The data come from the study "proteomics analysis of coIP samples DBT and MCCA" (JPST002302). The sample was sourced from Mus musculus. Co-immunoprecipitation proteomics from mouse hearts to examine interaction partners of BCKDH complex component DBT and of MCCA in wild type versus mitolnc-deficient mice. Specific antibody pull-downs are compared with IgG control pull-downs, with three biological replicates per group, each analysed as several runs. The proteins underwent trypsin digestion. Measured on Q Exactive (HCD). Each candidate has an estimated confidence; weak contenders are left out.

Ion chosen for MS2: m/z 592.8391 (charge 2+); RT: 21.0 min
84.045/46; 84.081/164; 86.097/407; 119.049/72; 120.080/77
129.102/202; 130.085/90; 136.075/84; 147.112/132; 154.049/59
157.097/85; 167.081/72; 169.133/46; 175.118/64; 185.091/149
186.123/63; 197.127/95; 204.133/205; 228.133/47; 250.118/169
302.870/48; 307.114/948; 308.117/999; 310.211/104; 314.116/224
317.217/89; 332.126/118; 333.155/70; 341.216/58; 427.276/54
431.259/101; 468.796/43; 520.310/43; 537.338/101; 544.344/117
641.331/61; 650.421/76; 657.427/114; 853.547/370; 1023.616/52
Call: PSM[Oxidation]PVILNIGK (high)
PTMs: oxidation on M3; Molecular formula: C53H93N13O15S; Calculated mass: 1183.6635 Da; Mass error: +0.1 ppm; Matched intensity: 52%; Bonds covered: 8 of 10; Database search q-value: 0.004; Protein match: ATP-dependent RNA helicase A (Dhx9, O70133); Taxon: Mus musculus; Cleavage: one end was not made by the enzyme; Order not shown by the fragments: P1-S2, P4-V5
Fragment annotation: 84.08 Imm-K-NH3, 86.10 Imm-L/I, 129.10 y1-H2O, 130.09 y1-NH3, 147.11 y1, 157.10 a2, 167.08 b2-H2O, 185.09 b2, 186.12 y2-H2O, 204.13 y2, 310.21 internal PVI, 314.12 b3-H2O, 317.22 y3, 332.13 b3, 341.22 internal ILN, 427.28 y8++, 431.26 y4, 537.34 internal PVILN, 544.34 y5, 641.33 b6, 650.42 internal PVILNI, 657.43 y6, 853.55 y8, 1023.62 y10-CH4SO